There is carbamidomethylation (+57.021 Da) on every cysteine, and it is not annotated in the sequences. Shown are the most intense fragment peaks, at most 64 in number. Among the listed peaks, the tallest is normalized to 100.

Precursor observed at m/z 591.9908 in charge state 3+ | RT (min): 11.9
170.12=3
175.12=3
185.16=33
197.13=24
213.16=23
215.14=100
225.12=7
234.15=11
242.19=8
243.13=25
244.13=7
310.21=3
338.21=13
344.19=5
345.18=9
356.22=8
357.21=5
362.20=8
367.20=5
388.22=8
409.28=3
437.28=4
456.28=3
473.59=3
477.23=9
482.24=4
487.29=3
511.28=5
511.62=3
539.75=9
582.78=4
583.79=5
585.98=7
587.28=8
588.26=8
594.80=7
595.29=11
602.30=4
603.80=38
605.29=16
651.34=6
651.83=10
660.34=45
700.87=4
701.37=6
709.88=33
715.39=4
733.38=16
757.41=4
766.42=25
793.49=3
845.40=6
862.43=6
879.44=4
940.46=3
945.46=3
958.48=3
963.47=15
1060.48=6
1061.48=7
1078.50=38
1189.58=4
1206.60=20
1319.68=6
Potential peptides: {"EIIVIKDTEKQDQSK": "secure, 99%"}
Chemical formula: C76H132N20O28
Calculated monoisotopic mass: 1772.9520 Da
Mass error: -0.8 ppm
Bond coverage: 12 of 14
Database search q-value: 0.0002
Precursor neutral mass: 1772.951 Da
Peak identities: 215.14 -> a2; 660.34 -> y11^2+; 1078.50 -> y9; 603.80 -> y10^2+; 185.16 -> int. IV-28; 709.88 -> y12^2+; 766.42 -> y13^2+; 243.13 -> b2; 213.16 -> int. IV; 1206.60 -> y10; 605.29 -> y5; 733.38 -> y6; 963.47 -> y8; 338.21 -> b3-18; 595.29 -> y10-17^2+; 234.15 -> y2; 651.83 -> y11-17^2+; 539.75 -> y9^2+; 345.18 -> y3-17; 477.23 -> y4; 242.19 -> int. IK; 587.28 -> y5-18; 362.20 -> y3; 356.22 -> b3; 588.26 -> y5-17; 594.80 -> y10-18^2+; 1061.48 -> y9-17; 225.12 -> b2-18; 585.98 -> parent-18^3+; 1319.68 -> y11; 845.40 -> y7-17; 862.43 -> y7; 651.34 -> y11-18^2+; 701.37 -> y12-17^2+; 344.19 -> y3-18; 357.21 -> int. IKD; 511.28 -> y13^3+; 367.20 -> y6^2+; 700.87 -> y12-18^2+; 482.24 -> y8^2+; 437.28 -> b4-18; 757.41 -> y13-18^2+; 473.59 -> y12^3+; 793.49 -> b7-18; 456.28 -> int. VIKD; 945.46 -> y8-18

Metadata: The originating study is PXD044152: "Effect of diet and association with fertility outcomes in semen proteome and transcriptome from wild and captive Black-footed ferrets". Sampled organism(s): Mustela nigripes. Experimental condition: material: semen (pooled by diet group); method: C18 nanoLC 60 min, Orbitrap Exploris 480, data-dependent acquisition. Protease for the digest: trypsin.